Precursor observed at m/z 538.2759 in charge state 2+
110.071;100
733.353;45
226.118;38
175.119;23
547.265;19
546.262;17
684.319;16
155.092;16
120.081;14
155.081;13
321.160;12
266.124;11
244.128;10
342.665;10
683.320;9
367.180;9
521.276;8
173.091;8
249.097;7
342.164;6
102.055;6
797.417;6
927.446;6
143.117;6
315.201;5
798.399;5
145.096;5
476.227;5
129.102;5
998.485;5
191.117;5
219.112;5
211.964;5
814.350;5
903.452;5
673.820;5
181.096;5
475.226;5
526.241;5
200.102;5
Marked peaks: {"y(1)-H2O": 129.102, "a(2)": 145.096, "b(2)-H2O": 155.081, "b(2)": 173.091, "b(3)-H2O": 226.118, "b(3)": 244.128, "y(2)": 321.160, "y(6)^2": 367.180, "y(4)": 521.276, "y(6)": 733.353, "y(8)": 903.452}
ID: ATAVPDSLC(+71.04)K
ID confidence: moderate, 75%
Neutral mass: 1074.537 Da

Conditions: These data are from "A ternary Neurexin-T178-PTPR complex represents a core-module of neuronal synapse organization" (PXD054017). Species in the dataset: Mus musculus and Rattus norvegicus. Proteins were digested with trypsin. Precursor fragmentation: HCD.